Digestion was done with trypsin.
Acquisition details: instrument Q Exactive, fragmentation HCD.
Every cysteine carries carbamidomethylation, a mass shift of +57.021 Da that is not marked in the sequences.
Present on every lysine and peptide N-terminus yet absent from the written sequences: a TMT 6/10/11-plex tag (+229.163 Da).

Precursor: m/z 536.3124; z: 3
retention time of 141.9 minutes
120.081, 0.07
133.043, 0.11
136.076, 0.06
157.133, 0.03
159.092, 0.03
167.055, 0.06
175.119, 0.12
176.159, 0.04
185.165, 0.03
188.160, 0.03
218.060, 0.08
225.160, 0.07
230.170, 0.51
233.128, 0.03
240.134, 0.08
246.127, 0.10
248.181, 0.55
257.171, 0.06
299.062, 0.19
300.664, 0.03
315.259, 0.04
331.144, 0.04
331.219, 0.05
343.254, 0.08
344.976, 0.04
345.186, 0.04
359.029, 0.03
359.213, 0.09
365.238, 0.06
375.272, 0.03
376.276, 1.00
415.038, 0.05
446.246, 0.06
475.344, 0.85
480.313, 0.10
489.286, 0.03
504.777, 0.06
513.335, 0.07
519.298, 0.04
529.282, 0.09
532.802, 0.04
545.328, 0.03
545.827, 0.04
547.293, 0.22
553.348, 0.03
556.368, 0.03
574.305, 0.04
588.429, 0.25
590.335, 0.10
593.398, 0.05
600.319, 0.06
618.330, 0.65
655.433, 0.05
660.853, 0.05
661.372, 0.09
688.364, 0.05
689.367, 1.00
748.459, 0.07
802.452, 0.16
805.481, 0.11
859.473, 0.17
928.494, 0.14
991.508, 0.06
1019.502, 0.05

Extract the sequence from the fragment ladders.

Precursor m/z = 536.3124, charge = 3+, neutral mass = 1605.915 Da.

Reading the y ions from the C-terminus, with water plus a proton (19.018) as the start:
y1 376.276: +357.258 = K(+229.16)
y2 475.344: +99.068 = V
y3 588.429: +113.085 = L/I
y4 748.459: +160.030 = C(+57.02)
y5 805.481: +57.022 = G
MH+ minus the last y ion: 801.44 = a gap that this step does not resolve

The b ladder begins at 1.007 (a proton) and is read from the N-terminus:
b1 359.213: +358.206 = E with the terminal +229.16
b2 446.246: +87.033 = S
b3 547.293: +101.047 = T
b4 618.330: +71.037 = A
b5 689.367: +71.037 = A
b6 802.452: +113.085 = L/I
b7 859.473: +57.021 = G
b8 1019.502: +160.029 = C(+57.02)
From: last b ion; to: whole peptide (MH+ - H2O); difference: 569.41 = a gap that this step does not resolve

The peptide that matches is ESTAALGCLVK, with a calculated mass of 1605.917 Da. The steps do not tell L from I, so the letters chosen there are not shown by the ladders.

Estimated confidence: 99%
Ion assignments:
689.367: b5
376.276: y1
475.344: y2
618.330: b4
230.170: tag ion
588.429: y3
547.293: b3
859.473: b7
802.452: b6
805.481: y5
133.043: C(cam) immonium
590.335: a4
661.372: a5
529.282: b3-H2O
359.213: b1
218.060: int GC
748.459: y4
446.246: b2
600.319: b4-H2O
991.508: a8
331.219: a1
1019.502: b8
331.144: int LGC
519.298: a3